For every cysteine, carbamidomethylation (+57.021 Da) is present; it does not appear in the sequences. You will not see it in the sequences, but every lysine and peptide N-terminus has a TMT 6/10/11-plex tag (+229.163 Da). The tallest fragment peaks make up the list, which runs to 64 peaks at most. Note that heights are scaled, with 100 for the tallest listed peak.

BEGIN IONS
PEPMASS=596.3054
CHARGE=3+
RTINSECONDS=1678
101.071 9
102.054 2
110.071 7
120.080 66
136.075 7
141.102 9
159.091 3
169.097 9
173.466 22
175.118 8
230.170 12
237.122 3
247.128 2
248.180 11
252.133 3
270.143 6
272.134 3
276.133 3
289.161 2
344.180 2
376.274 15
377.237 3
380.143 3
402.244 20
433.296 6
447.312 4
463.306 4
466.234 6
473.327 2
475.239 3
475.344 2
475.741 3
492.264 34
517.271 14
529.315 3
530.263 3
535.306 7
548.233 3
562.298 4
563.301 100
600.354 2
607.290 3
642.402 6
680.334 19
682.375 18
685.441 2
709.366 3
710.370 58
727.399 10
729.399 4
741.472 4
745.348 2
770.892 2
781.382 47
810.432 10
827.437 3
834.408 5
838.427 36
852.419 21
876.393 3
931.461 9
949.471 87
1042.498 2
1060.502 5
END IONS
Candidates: {"FN(+0.98)AFQPATYDLNR": 0.90}
PTMs: deamidation on N2
Mass error: +3.1 ppm
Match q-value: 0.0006
Protein match: ATP synthase subunit d, mitochondrial (CTHT_0014470, G0S1Q8)
Species: Chaetomium thermophilum
Order taken from the database: none
Fragment annotation:
* 101.07 = imm Q
* 120.08 = imm F
* 136.08 = imm Y
* 141.10 = int PA-CO
* 169.10 = int PA
* 175.12 = y1
* 230.17 = cleaved tag
* 252.13 = int PAT-H2O
* 270.14 = int PAT
* 272.13 = y2-NH3
* 276.13 = int FQ
* 289.16 = y2
* 377.24 = b1
* 380.14 = int TYD
* 402.24 = y3
* 466.23 = y8-H2O²⁺
* 475.24 = y8²⁺
* 475.74 = y8²⁺ 13C
* 492.26 = b2
* 517.27 = y4
* 530.26 = y9-H2O²⁺
* 535.31 = a3
* 548.23 = int PATYD
* 563.30 = b3
* 680.33 = y5
* 682.38 = a4
* 710.37 = b4
* 781.38 = y6
* 810.43 = a5
* 834.41 = y7-H2O
* 838.43 = b5
* 852.42 = y7
* 931.46 = y8-H2O
* 949.47 = y8
* 1060.50 = y9-NH3

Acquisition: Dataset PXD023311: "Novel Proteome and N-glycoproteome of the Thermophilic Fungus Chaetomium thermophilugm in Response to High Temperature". Sampled organism(s): Thermochaetoides thermophila. Experimental condition: strain: CGMCC 3.17990; material: mycelium; medium: CCM medium; time: 3 days growth; temperature: 30, 50 and 55 °C mixed in one TMT set; fraction: 7. The peptides come from proteins digested with trypsin. Setup: Q Exactive Plus, HCD.